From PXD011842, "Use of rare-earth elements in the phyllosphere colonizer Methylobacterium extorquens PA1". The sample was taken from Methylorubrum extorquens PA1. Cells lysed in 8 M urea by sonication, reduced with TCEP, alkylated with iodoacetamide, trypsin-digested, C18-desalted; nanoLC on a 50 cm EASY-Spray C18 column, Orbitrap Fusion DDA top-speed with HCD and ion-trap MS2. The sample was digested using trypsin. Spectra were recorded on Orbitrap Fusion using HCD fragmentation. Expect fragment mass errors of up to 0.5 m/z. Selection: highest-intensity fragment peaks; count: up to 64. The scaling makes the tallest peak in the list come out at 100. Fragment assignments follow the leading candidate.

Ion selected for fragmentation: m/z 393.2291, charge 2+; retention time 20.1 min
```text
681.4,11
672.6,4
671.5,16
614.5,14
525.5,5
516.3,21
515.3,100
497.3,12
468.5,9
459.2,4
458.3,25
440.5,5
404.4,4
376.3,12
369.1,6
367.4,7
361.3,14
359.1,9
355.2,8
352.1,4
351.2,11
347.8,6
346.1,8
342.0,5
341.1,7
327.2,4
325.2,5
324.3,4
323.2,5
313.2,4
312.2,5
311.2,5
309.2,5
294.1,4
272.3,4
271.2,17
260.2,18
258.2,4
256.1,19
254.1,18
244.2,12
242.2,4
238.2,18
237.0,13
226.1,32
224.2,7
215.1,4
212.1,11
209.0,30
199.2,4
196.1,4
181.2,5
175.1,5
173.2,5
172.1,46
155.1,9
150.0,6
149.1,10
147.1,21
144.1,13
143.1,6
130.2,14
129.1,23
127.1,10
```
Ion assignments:
m/z 147.1: y1 +K
m/z 260.2: y2 +L
m/z 361.3: y3 +T
m/z 458.3: y4 +P
m/z 515.3: y5 +G
m/z 258.2: y5^2
m/z 614.5: y6 +V
m/z 671.5: y7 +G
m/z 172.1: b2 +NG
m/z 271.2: b3 +V
m/z 129.1: y1-18
m/z 242.2: y2-18
m/z 497.3: y5-18
m/z 155.1: b2-17
m/z 254.1: b3-17
m/z 144.1: a2
m/z 459.2: y4 iso1
m/z 516.3: y5 iso1
m/z 672.6: y7 iso1
Sequence: NGVGPTLK, 0.99
Elemental formula: C34H60N10O11
Calculated mass: 784.4443 Da
Precursor mass error: -0.8 ppm
Explained intensity: 50%
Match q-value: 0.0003
Neutral mass: 784.444 Da
Stretches of unproven order: none